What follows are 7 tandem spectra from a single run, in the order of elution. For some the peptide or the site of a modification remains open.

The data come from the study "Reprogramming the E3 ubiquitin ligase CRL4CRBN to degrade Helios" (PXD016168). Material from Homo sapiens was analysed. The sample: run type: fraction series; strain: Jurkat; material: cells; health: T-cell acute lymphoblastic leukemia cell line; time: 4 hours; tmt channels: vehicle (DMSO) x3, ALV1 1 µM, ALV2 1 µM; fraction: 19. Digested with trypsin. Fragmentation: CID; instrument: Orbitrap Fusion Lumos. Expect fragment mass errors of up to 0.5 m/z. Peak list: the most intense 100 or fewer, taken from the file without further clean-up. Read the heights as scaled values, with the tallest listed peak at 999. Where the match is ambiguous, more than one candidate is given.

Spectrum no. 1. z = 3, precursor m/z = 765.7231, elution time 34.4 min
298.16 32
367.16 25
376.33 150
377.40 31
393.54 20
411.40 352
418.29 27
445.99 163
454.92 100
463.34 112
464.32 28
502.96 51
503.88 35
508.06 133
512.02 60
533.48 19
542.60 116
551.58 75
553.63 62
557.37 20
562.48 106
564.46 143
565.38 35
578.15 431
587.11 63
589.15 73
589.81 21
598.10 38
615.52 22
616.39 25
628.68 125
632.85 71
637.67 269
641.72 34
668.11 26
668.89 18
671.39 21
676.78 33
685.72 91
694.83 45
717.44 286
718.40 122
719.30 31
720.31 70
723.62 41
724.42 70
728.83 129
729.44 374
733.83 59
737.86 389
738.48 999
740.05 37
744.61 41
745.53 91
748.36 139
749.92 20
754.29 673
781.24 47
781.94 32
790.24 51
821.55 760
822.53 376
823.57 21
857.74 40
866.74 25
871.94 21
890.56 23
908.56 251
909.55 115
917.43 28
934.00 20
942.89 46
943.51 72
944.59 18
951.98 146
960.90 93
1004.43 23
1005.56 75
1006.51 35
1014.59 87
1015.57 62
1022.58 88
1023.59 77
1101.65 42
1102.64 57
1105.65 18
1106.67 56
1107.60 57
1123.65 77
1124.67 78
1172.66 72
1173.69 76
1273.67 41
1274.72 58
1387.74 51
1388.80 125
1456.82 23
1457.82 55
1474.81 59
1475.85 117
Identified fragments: 376.33 (y1), 463.34 (y2), 564.46 (y3), 724.42 (y4), 821.55 (y5), 411.40 (y5++), 908.56 (y6), 454.92 (y6++), 1022.58 (y7), 1123.65 (y8), 562.48 (y8++), 418.29 (b2), 616.39 (b4), 717.44 (b5), 943.51 (b7), 1014.59 (b8), 508.06 (b8++), 1101.65 (b9), 1172.66 (b10), 1273.67 (b11), 637.67 (b11++), 1387.74 (b12), 1474.81 (b13), 737.86 (b13++), 960.90 (b17++), 890.56 (y6-H2O), 1005.56 (y7-NH3), 542.60 (b9-H2O++), 578.15 (b10-H2O++), 628.68 (b11-H2O++), 1456.82 (b13-H2O), 728.83 (b13-H2O++), 377.40 (y1 isotope), 464.32 (y2 isotope), 565.38 (y3 isotope), 718.40 (b5 isotope), 822.53 (y5 isotope), 909.55 (y6 isotope), 944.59 (b7 isotope), 1006.51 (y7-NH3 isotope), 1015.57 (b8 isotope)
Proposed peptides:
#1 [TMT6plex]-TSPTTPEASATNSPC[Carbamidomethyl]TSK[TMT6plex] 0.99
Bond coverage: 14 of 17 | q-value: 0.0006 | Source protein: Chromodomain-helicase-DNA-binding protein 3 (CHD3, Q12873) | Protein positions: 1537-1554 | Organism: Homo sapiens | Measured neutral mass: 2294.147 Da | Order not shown by the fragments: T1-S2, P3-T4, P6-E7

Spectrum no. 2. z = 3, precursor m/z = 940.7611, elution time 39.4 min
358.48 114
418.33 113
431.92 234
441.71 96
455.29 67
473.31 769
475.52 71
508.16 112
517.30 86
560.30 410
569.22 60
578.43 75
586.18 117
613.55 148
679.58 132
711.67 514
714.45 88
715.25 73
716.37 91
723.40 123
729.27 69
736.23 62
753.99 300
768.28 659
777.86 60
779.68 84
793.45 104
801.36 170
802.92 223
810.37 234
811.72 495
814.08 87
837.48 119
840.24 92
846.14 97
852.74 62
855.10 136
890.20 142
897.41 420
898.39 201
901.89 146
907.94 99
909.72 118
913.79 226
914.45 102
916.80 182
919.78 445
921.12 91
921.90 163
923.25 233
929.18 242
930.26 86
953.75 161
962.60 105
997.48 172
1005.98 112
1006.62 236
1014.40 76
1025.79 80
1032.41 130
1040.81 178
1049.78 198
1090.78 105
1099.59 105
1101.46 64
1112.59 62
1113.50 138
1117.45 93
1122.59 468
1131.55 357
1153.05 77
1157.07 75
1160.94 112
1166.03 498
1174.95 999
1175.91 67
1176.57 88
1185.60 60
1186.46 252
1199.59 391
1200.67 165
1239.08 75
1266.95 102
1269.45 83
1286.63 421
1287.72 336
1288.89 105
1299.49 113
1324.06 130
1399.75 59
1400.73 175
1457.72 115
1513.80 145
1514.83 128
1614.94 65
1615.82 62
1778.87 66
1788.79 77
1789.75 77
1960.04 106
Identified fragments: 473.31 (y4), 560.30 (y5), 723.40 (y6), 810.37 (y7), 897.41 (y8), 1112.59 (y10), 1199.59 (y11), 1286.63 (y12), 1399.75 (y13), 1513.80 (y15), 1614.94 (y16), 1788.79 (y18), 578.43 (b3), 358.48 (b4++), 431.92 (b5++), 1032.41 (b7), 711.67 (b12++), 768.28 (b13++), 811.72 (b14++), 855.10 (b15++), 962.60 (b17++), 1005.98 (b18++), 1049.78 (b19++), 1174.95 (b21++), 1266.95 (b23++), 1324.06 (b24++), 455.29 (y4-H2O), 1101.46 (b8-H2O), 846.14 (b15-H2O++), 1778.87 (b16-NH3), 1200.67 (y11 isotope), 1287.72 (y12 isotope), 1514.83 (y15 isotope), 1615.82 (y16 isotope), 1789.75 (y18 isotope)
Proposed peptides:
#1 [TMT6plex]-SNM[Oxidation]HFTS[Dehydrated]SSTGGLSSSQSSYSPSNR 0.40
#2 [TMT6plex]-SNM[Oxidation]HFT[Dehydrated]SSSTGGLSSSQSSYSPSNR 0.20
#3 [TMT6plex]-SNM[Oxidation]HFTSSS[Dehydrated]TGGLSSSQSSYSPSNR 0.10
#4 [TMT6plex]-SNM[Oxidation]HFTSSST[Dehydrated]GGLSSSQSSYSPSNR 0.10
#5 something unlisted 0.20
Measured neutral mass: 2819.261 Da

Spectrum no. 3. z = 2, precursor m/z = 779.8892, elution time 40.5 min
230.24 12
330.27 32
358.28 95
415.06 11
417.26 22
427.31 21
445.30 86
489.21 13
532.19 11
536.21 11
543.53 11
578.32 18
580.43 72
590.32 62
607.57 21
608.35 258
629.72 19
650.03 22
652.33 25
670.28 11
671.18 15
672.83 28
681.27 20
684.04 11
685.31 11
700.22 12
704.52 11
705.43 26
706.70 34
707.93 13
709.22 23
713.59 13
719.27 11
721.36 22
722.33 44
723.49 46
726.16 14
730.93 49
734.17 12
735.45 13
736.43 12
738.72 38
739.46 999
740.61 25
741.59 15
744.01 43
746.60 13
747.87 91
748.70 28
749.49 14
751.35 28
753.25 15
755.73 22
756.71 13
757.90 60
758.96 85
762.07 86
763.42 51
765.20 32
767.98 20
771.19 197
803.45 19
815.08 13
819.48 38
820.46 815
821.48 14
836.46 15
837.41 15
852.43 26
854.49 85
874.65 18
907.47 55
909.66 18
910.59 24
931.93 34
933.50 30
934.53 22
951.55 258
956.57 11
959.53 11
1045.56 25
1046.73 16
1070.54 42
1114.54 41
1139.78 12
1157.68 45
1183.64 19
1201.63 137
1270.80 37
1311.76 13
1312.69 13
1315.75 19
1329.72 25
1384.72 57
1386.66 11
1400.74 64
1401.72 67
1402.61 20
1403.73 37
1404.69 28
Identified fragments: 652.33 (y5), 739.46 (y6), 854.49 (y7), 951.55 (y8), 1114.54 (y9), 1201.63 (y10), 358.28 (b1), 445.30 (b2), 608.35 (b3), 705.43 (b4), 820.46 (b5), 907.47 (b6), 1070.54 (b7), 1157.68 (b8), 1270.80 (b9), 1384.72 (b10), 721.36 (y6-H2O), 722.33 (y6-NH3), 933.50 (y8-H2O), 427.31 (b2-H2O), 590.32 (b3-H2O), 330.27 (a1), 417.26 (a2), 580.43 (a3), 771.19 (p-H2O++), 740.61 (y6 isotope), 821.48 (b5 isotope)
Proposed peptides:
#1 [TMT6plex]-QSYPN[Deamidated]SYSLNR 0.99
Bond coverage: 10 of 10 | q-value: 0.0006 | Source protein: Solute carrier family 35 member E1 (SLC35E1, Q96K37) | Protein positions: 397-407 | Organism: Homo sapiens | Measured neutral mass: 1557.764 Da | Order not shown by the fragments: none

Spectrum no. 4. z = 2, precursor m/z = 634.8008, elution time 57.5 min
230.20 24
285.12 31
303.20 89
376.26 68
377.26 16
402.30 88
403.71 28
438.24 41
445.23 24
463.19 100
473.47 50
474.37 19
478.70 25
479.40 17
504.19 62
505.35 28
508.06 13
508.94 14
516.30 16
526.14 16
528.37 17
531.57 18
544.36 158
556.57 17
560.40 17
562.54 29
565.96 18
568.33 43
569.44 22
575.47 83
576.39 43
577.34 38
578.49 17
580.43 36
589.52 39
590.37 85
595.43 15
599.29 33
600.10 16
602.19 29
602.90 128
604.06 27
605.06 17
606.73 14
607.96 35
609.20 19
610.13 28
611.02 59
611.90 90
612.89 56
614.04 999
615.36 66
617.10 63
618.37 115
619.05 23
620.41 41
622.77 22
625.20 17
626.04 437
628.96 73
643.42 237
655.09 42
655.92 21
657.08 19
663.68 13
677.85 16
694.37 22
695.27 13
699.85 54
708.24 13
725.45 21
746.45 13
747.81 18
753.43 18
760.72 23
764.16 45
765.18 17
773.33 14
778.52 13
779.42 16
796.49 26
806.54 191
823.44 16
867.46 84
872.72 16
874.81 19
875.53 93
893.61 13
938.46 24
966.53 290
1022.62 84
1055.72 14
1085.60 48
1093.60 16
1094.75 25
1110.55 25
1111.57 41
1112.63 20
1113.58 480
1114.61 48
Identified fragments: 303.20 (y2), 463.19 (y3), 725.45 (y5), 796.49 (y6), 867.46 (y7), 402.30 (b2), 544.36 (b4), 643.42 (b5), 806.54 (b6), 966.53 (b7), 1113.58 (b8), 285.12 (y2-H2O), 1085.60 (a8), 626.04 (p-H2O++), 1114.61 (b8 isotope)
Proposed peptides:
#1 [TMT6plex]-GDAAVYC[Carbamidomethyl]FH 0.99
Bond coverage: 7 of 8 | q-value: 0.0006 | Source protein: Kelch repeat and BTB domain-containing protein 11 (KBTBD11, O94819) | Protein positions: 323-331 | Organism: Homo sapiens | Measured neutral mass: 1267.587 Da | Order not shown by the fragments: G1-D2

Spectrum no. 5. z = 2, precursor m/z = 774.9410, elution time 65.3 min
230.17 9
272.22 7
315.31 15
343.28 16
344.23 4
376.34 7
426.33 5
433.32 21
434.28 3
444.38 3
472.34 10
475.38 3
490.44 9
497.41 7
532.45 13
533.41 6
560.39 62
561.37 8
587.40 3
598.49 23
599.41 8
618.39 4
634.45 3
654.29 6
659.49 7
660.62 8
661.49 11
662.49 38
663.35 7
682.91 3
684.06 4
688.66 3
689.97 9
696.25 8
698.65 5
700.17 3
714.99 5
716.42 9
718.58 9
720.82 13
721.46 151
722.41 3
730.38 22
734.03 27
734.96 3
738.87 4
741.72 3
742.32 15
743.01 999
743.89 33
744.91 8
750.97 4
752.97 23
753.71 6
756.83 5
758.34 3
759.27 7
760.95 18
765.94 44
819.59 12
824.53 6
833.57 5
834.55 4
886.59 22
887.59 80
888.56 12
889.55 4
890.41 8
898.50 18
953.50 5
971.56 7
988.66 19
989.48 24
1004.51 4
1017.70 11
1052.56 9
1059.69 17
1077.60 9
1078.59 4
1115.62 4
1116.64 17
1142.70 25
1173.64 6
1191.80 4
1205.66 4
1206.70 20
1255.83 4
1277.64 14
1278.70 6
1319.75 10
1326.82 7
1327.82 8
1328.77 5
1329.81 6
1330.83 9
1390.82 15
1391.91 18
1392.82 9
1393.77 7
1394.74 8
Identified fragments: 433.32 (y2), 887.59 (y6), 662.49 (b4), 765.94 (p-H2O++), 434.28 (y2 isotope), 663.35 (b4 isotope)
Proposed peptides:
#1 [TMT6plex]-IM[Oxidation]ATPEQ[Deamidated]VGK[TMT6plex] 0.90
Bond coverage: 2 of 9 | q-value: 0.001 | Source protein: X-ray repair cross-complementing protein 6 (XRCC6, P12956) | Protein positions: 452-461 | Organism: Homo sapiens | Measured neutral mass: 1547.867 Da | Order not shown by the fragments: I1-T4, P5-V8, G9-K10

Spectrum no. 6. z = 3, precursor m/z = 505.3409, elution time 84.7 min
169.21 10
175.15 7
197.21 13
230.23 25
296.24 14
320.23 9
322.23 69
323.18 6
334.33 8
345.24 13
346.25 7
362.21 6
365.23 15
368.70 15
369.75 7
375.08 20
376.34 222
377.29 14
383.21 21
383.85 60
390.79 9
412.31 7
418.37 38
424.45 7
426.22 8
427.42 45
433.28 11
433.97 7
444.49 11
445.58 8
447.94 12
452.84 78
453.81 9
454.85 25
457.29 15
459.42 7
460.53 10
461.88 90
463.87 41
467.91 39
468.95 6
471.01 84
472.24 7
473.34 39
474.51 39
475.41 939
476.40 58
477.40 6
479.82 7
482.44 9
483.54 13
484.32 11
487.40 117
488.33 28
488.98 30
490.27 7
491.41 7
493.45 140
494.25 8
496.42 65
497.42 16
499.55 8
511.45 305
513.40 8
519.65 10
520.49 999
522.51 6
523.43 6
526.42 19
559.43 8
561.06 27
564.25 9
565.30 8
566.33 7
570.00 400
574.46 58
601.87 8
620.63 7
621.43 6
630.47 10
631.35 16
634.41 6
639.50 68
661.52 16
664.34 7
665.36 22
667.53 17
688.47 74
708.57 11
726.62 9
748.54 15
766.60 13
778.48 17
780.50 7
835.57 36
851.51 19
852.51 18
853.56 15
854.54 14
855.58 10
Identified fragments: 376.34 (y1), 475.41 (y2), 574.46 (y3), 383.85 (b5++), 427.42 (b6++), 471.01 (b7++), 520.49 (b8++), 570.00 (b9++), 835.57 (b6-H2O), 418.37 (b6-H2O++), 461.88 (b7-H2O++), 511.45 (b8-H2O++), 377.29 (y1 isotope), 476.40 (y2 isotope)
Proposed peptides:
#1 K[TMT6plex]LPVVSSVVK[TMT6plex] 0.75
#2 [TMT6plex]-KLPVVSSVVK[TMT6plex] 0.20
Source protein: Zinc finger CCCH domain-containing protein 14 (ZC3H14, Q6PJT7) | Protein positions: 295-304 | Organism: Homo sapiens | Measured neutral mass: 1513.001 Da

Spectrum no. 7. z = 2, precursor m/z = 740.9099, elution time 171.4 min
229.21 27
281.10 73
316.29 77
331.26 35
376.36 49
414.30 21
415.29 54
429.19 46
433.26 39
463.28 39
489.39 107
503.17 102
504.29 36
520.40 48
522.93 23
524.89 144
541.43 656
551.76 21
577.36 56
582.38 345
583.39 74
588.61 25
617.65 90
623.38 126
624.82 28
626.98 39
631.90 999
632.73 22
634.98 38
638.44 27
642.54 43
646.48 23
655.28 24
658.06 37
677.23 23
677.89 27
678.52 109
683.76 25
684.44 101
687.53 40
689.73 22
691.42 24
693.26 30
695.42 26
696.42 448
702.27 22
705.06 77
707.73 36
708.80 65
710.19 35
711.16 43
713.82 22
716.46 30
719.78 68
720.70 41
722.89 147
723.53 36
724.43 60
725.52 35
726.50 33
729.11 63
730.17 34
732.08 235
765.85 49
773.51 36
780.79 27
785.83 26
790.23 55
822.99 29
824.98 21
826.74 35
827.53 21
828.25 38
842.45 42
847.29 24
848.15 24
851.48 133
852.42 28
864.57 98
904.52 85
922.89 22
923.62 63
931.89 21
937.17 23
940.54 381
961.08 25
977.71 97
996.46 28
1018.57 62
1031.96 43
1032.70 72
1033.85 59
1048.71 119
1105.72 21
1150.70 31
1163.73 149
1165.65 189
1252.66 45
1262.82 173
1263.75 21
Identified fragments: 433.26 (y4), 504.29 (y5), 940.54 (y9), 1150.70 (y11), 331.26 (b1), 541.43 (b3), 638.44 (b4), 864.57 (b6), 977.71 (b7), 1048.71 (b8), 1163.73 (b9), 1262.82 (b10), 415.29 (y4-H2O), 732.08 (p-H2O++), 1263.75 (b10 isotope)
Proposed peptides:
#1 [TMT6plex]-TPLPPELADVQ[Deamidated]A 0.99
Bond coverage: 8 of 11 | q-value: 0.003 | Source protein: Zinc finger protein 706 (ZNF706, Q9Y5V0) | Protein positions: 65-76 | Organism: Homo sapiens | Measured neutral mass: 1479.805 Da | Order not shown by the fragments: P2-L3, P5-E6, Q11-A12